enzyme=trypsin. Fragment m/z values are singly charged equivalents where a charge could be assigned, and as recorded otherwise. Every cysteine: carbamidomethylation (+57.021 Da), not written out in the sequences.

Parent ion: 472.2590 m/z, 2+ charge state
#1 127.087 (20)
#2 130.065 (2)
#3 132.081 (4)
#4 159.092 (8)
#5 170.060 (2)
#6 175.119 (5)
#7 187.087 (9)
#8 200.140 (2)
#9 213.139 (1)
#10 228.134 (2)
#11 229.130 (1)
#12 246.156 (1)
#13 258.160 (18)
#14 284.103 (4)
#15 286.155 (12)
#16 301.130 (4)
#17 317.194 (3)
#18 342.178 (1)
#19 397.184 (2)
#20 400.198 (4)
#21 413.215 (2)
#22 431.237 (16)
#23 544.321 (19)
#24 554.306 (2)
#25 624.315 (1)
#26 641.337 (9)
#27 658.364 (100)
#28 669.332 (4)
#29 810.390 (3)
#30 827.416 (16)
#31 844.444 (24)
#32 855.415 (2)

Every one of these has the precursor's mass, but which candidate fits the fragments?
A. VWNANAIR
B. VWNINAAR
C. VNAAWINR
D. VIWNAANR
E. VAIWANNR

Choose B, VWNINAAR. Matched ions (b and y): 6 for A, 9 for B, 2 for C, 3 for D and 2 for E.

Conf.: very high, 99%
Peak identities: 159.092 is imm W, 175.119 is y1, 200.140 is internal NI-CO, 228.134 is internal NI, 229.130 is y2-NH3, 246.156 is y2, 258.160 is a2, 286.155 is b2, 301.130 is internal WN, 317.194 is y3, 342.178 is internal NIN, 400.198 is b3, 413.215 is internal NINA, 431.237 is y4, 544.321 is y5, 641.337 is y6-NH3, 658.364 is y6, 827.416 is y7-NH3, 844.444 is y7